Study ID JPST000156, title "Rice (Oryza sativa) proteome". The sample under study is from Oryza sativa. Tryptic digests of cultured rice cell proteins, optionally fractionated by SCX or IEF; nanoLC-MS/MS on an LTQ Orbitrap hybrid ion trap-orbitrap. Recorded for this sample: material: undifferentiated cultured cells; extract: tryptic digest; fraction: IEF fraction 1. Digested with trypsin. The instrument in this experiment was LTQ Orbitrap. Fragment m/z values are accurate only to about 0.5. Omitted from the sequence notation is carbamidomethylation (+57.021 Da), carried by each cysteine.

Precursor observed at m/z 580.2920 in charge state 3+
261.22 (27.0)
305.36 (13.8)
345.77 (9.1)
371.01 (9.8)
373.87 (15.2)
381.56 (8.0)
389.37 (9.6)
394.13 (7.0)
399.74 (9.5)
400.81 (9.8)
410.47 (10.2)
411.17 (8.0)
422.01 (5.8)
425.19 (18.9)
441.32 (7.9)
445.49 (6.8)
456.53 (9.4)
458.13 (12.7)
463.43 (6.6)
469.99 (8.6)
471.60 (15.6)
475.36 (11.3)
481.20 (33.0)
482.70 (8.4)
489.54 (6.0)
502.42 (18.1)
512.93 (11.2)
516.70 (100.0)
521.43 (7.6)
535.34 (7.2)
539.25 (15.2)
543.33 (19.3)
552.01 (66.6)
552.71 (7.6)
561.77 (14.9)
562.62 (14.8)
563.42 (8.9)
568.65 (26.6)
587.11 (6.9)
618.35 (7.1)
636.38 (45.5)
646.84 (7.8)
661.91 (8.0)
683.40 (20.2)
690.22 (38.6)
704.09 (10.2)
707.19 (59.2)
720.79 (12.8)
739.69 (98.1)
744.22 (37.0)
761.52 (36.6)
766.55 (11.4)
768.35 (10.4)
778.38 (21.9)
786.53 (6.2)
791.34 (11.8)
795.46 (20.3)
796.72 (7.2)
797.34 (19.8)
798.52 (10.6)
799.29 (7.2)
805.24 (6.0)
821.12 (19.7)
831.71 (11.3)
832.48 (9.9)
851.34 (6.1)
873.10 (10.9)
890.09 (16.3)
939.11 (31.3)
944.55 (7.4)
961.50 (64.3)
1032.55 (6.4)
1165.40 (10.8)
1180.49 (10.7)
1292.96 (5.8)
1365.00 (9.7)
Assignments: 261.22 -> y2 +NK; 521.43 -> y4 +FL; 636.38 -> y5 +D; 707.19 -> y6 +A; 778.38 -> y7 +A; 425.19 -> y8++ +A; 539.25 -> y10++ +VE; 720.79 -> y13++ +EYA; 761.52 -> b7; 961.50 -> b9 +EA; 481.20 -> b9++; 1032.55 -> b10 +A; 516.70 -> b10++; 552.01 -> b11++ +A; 683.40 -> b13++ +DF; 739.69 -> b14++ +L; 797.34 -> b15++ +N; 618.35 -> y5-H2O; 411.17 -> b4-NH3; 543.33 -> b11-H2O++
Putative peptide: ANLEYAVEAAADFLNK
How sure: 0.99
Mods: none
Monoisotopic mass: 1737.8574 Da
Precursor error: -1.8 ppm
Cleavages seen: 11 of 15
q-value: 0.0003
Neutral mass: 1737.854 Da
Order not fixed by the main ion series: A1-L3, E4-A6